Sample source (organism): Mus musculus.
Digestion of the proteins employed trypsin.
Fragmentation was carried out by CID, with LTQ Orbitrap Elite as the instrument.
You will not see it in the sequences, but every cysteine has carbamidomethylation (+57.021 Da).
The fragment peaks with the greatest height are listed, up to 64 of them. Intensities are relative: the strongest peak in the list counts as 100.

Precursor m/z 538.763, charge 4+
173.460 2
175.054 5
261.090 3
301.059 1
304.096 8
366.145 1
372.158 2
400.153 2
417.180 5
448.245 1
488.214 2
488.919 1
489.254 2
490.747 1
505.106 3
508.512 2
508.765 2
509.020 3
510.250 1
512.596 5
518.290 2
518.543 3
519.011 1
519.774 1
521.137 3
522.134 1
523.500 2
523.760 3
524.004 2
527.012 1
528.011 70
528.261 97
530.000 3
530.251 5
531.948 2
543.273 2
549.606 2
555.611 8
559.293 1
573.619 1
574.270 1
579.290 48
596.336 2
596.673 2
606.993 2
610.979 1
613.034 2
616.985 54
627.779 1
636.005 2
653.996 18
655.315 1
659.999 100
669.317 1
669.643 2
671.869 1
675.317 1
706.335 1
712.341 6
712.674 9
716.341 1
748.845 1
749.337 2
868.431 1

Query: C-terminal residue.
Lysine [K].

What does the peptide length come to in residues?
The peptide is 18 residues long.

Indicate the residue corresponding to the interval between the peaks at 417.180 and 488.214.
The difference is 71.034, which corresponds to alanine (A), residue mass 71.037.

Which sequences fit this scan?
[Carbamyl]-MELAEAHSARDELLHQMK 85%; anything else 15%

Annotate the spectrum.
175.054 -> b1 | 304.096 -> b2 | 417.180 -> b3 | 488.214 -> b4 | 488.919 -> y12+++ | 489.254 -> y12+++ isotope | 510.250 -> int LHQM | 512.596 -> y13+++ | 543.273 -> y4 | 555.611 -> y14+++ | 579.290 -> y15+++ | 616.985 -> y16+++ | 627.779 -> b11++ | 659.999 -> y17+++ | 669.317 -> b17+++ | 748.845 -> b13++ | 868.431 -> y15++

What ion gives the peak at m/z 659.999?
The identity of the m/z 659.999 peak is y17+++: the last 17 residues (ELAEAHSARDELLHQMK), charge 3+.

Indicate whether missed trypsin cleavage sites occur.
The missed-cleavage count is 1, with no cut after R10.